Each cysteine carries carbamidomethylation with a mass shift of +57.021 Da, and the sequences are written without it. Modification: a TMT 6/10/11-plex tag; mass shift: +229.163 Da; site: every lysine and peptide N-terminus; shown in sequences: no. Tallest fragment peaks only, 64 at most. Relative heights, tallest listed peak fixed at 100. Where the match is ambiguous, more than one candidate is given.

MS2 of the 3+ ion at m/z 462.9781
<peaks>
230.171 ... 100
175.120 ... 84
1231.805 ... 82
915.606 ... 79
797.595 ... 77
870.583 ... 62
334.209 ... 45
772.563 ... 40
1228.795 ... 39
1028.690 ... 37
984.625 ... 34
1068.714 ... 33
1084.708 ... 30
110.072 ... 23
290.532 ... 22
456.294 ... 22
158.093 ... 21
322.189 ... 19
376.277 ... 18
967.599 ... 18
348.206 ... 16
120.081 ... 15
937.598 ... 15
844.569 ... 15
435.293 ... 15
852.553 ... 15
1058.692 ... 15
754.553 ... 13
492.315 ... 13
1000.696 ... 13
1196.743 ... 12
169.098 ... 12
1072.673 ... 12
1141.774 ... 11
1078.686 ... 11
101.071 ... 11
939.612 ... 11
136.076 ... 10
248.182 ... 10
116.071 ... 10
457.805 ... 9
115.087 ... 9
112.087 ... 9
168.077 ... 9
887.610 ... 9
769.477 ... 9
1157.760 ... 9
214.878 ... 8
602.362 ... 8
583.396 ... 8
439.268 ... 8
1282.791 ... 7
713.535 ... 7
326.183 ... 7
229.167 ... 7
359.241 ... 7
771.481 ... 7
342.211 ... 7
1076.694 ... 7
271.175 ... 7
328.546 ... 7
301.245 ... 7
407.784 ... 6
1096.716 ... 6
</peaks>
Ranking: {"VSKAAILAR": "98%"}
PTMs: only the fixed ones
Molecular formula: C57[13C]8H117N15[15N]2O15
Calculated monoisotopic mass: 1385.9124 Da
Share of listed intensity explained: 31%
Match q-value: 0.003
Protein match: Stearoyl-CoA desaturase (SCD, O00767)
Organism: Homo sapiens
Observed mass: 1385.912 Da
Order not fixed by the main ion series: S2-A4
Assignments:
<peaks>
230.171 ... 100 intact tag
175.120 ... 84 y1+
1231.805 ... 82 n/a
915.606 ... 79 b5+
797.595 ... 77 n/a
870.583 ... 62 n/a
334.209 ... 45 n/a
772.563 ... 40 n/a
1228.795 ... 39 n/a
1028.690 ... 37 b6+
984.625 ... 34 n/a
1068.714 ... 33 n/a
1084.708 ... 30 n/a
110.072 ... 23 n/a
290.532 ... 22 n/a
456.294 ... 22 n/a
158.093 ... 21 y1-NH3+
322.189 ... 19 n/a
376.277 ... 18 n/a
967.599 ... 18 n/a
348.206 ... 16 n/a
120.081 ... 15 n/a
937.598 ... 15 n/a
844.569 ... 15 b4+
435.293 ... 15 n/a
852.553 ... 15 n/a
1058.692 ... 15 y8+
754.553 ... 13 n/a
492.315 ... 13 n/a
1000.696 ... 13 a6+
1196.743 ... 12 n/a
169.098 ... 12 n/a
1072.673 ... 12 n/a
1141.774 ... 11 b7+
1078.686 ... 11 n/a
101.071 ... 11 n/a
939.612 ... 11 n/a
136.076 ... 10 n/a
248.182 ... 10 n/a
116.071 ... 10 n/a
457.805 ... 9 n/a
115.087 ... 9 n/a
112.087 ... 9 Imm-R-NH3
168.077 ... 9 n/a
887.610 ... 9 a5+
769.477 ... 9 n/a
1157.760 ... 9 n/a
214.878 ... 8 n/a
602.362 ... 8 n/a
583.396 ... 8 n/a
439.268 ... 8 n/a
1282.791 ... 7 n/a
713.535 ... 7 n/a
326.183 ... 7 n/a
229.167 ... 7 n/a
359.241 ... 7 y3+
771.481 ... 7 n/a
342.211 ... 7 y3-NH3+
1076.694 ... 7 n/a
271.175 ... 7 n/a
328.546 ... 7 n/a
301.245 ... 7 a1+
407.784 ... 6 n/a
1096.716 ... 6 n/a
</peaks>

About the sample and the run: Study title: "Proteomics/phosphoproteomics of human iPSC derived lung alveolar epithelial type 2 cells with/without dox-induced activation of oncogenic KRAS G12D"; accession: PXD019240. The sample analysed here came from Homo sapiens. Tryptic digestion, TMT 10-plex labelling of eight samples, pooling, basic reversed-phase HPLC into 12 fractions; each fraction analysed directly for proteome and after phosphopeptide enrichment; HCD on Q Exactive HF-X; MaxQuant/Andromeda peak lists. Recorded for this sample: strain: iPSC line with NKX2-1 GFP and SFTPC tdTomato reporters; material: iPSC-derived alveolar epithelial type 2 cells; genotype: doxycycline-inducible KRAS G12D in AAVS1; extract: whole proteome; tmt mix: doxycycline vs vehicle. The protease used was trypsin. Acquisition instrument: Q Exactive HF-X. Fragments with a clear isotope pattern were recalculated as singly charged ions.